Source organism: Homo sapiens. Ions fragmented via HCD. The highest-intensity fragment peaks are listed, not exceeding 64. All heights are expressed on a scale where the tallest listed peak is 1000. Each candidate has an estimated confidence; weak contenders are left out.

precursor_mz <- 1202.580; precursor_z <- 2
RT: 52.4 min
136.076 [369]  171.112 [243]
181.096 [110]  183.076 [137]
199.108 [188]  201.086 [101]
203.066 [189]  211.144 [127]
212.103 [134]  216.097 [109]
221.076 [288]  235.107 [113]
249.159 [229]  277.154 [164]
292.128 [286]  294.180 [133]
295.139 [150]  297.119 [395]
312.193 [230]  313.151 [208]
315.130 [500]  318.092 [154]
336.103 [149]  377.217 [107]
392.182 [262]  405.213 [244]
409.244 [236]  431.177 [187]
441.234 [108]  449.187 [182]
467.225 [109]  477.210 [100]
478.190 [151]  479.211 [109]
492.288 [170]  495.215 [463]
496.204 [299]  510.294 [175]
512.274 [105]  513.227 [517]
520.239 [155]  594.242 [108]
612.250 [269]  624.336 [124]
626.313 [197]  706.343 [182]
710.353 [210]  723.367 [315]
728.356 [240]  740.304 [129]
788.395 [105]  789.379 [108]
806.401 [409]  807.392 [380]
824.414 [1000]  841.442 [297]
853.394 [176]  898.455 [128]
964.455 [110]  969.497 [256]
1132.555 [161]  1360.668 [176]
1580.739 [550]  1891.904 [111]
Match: EANPTPLTPGASSLSQLGAYLDSD
Reliability: 90%
Chemical formula: C103H162N26O40 | Monoisotopic mass: 2403.1442 Da | Matched intensity: 77% | Observed mass: 2403.145 Da
Peaks accounted for: y2 (221.08), y3 (336.10), y4 (449.19), y5 (612.25), y7 (740.30), y8 (853.39), y16 (1580.74), b2 (201.09), b3 (315.13), b5 (513.23), b7 (723.37), b8 (824.41), y2-H2O (203.07), y3-H2O (318.09), y4-H2O (431.18), y5-H2O (594.24), b2-H2O (183.08), b3-H2O (297.12), b5-H2O (495.22), b5-NH3 (496.20), b7-NH3 (706.34), b8-H2O (806.40), b8-NH3 (807.39), internal LG (171.11), internal PT-H2O (181.10), internal PT (199.11), internal PL (211.14), internal NP (212.10), internal SQ (216.10), internal AY (235.11), internal YL-CO (249.16), internal YL (277.15), internal GAY (292.13), internal TPL-H2O (294.18), internal NPT-H2O (295.14), internal TPL (312.19), internal NPT (313.15), internal YLD (392.18), internal LGAY (405.21), internal PTPL (409.24), internal YLDS (479.21), internal PTPLT (510.29), imm(Y) (136.08)